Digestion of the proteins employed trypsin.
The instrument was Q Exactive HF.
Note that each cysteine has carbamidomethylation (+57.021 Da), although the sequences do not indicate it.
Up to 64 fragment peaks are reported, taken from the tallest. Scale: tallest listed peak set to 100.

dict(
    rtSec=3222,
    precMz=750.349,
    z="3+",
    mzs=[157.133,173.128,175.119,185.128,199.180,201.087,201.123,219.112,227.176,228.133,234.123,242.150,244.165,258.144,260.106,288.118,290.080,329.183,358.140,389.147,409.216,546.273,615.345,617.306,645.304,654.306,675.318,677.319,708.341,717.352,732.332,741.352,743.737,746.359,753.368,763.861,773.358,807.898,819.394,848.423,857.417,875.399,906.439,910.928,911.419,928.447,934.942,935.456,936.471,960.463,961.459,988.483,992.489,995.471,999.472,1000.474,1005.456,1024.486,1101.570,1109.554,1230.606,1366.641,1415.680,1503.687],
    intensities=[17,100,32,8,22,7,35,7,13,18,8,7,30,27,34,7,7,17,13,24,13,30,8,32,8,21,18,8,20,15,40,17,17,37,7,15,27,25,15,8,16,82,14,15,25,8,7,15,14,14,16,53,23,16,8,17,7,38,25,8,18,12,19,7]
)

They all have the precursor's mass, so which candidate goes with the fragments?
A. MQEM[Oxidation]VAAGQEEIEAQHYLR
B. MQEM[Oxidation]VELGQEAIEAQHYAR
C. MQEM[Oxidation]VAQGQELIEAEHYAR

It's C: MQEM[Oxidation]VAQGQELIEAEHYAR.

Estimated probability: 99%
What each peak is: 175.119 = y1 | 260.106 = b2 | 389.147 = b3 | 409.216 = y3 | 546.273 = y4 | 675.318 = y5 | 708.341 = y12²⁺ | 746.359 = y6 | 763.861 = y13-NH3²⁺ | 807.898 = y14²⁺ | 848.423 = y15-H2O²⁺ | 857.417 = y15²⁺ | 875.399 = y7 | 988.483 = y8 | 995.471 = y17²⁺ | 1101.570 = y9 | 1230.606 = y10 | 1415.680 = y12 | 1503.687 = b13